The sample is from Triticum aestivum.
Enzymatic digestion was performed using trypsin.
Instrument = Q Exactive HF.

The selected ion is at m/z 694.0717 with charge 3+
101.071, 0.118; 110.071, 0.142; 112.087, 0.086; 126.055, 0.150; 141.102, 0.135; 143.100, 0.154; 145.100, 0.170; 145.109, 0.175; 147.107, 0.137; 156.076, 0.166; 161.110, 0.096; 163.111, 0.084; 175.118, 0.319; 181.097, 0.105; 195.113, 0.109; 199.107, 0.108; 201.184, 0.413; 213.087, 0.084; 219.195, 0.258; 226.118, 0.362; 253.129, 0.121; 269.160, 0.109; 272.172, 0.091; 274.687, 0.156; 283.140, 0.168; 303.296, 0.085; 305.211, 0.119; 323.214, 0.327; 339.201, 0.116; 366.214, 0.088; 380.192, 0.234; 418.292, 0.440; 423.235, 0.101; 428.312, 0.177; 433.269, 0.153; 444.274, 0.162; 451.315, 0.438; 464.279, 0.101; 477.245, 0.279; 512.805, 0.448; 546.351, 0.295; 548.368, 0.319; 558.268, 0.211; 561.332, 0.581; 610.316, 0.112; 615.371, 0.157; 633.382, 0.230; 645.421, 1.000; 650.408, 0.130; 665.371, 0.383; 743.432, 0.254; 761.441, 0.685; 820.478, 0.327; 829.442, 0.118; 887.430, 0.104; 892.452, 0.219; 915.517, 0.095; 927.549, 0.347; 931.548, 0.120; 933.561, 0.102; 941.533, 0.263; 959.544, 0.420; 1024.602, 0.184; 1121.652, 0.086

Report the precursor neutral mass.
Take the m/z, subtract 1.00728, multiply what remains by 3, and you get 2079.193 Da.

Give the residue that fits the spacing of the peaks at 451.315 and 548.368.
That is a gap of 97.053, so it matches proline (P) (residue mass 97.053).

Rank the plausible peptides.
1) (+304.21)-LQSQPTPPPGQPPK(+304.21): 99%

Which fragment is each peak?
101.071  Q immonium
181.097  internal PT-H2O
195.113  internal PP
199.107  internal PT
226.118  internal QP
274.687  y_2++
283.140  internal PGQ
305.211  whole tag
323.214  y_3++
380.192  internal PPGQ
418.292  b_1
451.315  y_1
464.279  y_6++
477.245  internal PPPGQ
512.805  y_7++
546.351  b_2
548.368  y_2
561.332  y_8++
615.371  b_3-H2O
633.382  b_3
645.421  y_3
743.432  b_4-H2O
761.441  b_4
927.549  y_6
931.548  a_6
941.533  b_6-H2O
959.544  b_6
1024.602  y_7
1121.652  y_8

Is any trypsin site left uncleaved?
None.

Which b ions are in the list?
b1, b2, b3, b4 and b6.

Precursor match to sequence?
Calc. m/z 694.0719, error -0.3 ppm.